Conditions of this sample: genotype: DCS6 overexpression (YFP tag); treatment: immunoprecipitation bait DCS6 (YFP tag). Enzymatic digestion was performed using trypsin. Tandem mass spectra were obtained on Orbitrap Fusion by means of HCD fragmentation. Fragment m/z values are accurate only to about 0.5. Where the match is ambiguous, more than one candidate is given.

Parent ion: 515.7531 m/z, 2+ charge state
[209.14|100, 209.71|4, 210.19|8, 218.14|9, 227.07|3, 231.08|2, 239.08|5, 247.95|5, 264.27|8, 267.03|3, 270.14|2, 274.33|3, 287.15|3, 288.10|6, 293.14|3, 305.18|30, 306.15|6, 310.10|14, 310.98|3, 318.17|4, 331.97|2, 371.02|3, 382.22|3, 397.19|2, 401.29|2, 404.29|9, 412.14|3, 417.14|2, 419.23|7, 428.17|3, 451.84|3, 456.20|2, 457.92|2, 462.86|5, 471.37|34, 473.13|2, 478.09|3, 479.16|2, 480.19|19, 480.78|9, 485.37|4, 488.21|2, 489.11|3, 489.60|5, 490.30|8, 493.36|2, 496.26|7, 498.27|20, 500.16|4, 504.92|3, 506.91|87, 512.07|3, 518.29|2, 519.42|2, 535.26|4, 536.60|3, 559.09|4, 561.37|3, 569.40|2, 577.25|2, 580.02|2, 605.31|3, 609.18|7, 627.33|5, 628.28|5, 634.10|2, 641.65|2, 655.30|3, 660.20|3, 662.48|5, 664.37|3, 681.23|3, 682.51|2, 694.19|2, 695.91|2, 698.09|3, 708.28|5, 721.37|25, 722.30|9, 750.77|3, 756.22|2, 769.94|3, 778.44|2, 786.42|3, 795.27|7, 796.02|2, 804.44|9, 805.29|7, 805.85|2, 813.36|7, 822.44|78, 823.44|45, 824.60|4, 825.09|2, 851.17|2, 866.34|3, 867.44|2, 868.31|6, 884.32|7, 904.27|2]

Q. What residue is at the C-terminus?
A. Lysine, written K.

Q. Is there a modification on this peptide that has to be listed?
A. No, there is none to report.

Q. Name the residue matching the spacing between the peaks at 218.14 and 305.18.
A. The spacing of 87.04 matches serine (S), whose residue mass is 87.03.

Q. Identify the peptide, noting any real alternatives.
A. AHTGEMVSAK
Reliability: very strong
Alternative assignments: none

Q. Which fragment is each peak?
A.
218.14,y2
305.18,y3
404.29,y4
535.26,y5
664.37,y6
721.37,y7
822.44,y8
480.19,y9 2+
209.14,b2
310.10,b3
496.26,b5
627.33,b6
813.36,b8
884.32,b9
287.15,y3-H2O
518.29,y5-NH3
804.44,y8-H2O
471.37,y9-H2O 2+
708.28,b7-H2O
506.91,p-H2O 2+
722.30,y7 13C
823.44,y8 13C